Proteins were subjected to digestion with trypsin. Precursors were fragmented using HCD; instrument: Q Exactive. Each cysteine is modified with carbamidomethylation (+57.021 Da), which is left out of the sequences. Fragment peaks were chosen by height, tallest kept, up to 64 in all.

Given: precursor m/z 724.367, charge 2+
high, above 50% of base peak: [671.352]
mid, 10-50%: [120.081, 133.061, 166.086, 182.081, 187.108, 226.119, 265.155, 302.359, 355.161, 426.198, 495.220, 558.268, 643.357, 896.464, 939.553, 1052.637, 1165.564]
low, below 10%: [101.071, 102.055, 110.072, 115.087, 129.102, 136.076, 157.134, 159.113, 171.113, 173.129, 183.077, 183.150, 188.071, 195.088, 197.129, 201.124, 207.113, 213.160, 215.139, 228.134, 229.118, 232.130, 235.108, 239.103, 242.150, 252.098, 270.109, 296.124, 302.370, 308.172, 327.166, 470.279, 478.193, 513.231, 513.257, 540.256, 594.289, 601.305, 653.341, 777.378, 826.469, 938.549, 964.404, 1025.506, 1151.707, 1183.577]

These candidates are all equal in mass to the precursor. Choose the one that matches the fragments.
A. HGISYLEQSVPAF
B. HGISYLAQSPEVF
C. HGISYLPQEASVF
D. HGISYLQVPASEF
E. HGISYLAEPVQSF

HGISYLPQEASVF, labeled C.

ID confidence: 0.99
Assignments:
671.35 → b6
355.16 → int(PQE)
1165.56 → b11-H2O
120.08 → F immonium
226.12 → int(PQ)
896.46 → b8
558.27 → b5
166.09 → y1
643.36 → a6
426.20 → int(PQEA)
265.16 → y2
187.11 → int(SV)
136.08 → Y immonium
201.12 → int(IS)
102.06 → E immonium
159.11 → int(SV-CO)
1025.51 → b9
110.07 → H immonium
513.26 → b9²⁺
653.34 → b6-H2O
1183.58 → b11
173.13 → int(IS-CO)
308.17 → b3
540.26 → b5-H2O
101.07 → Q immonium
171.11 → int(GI)
777.38 → y7
195.09 → b2
513.23 → int(PQEAS)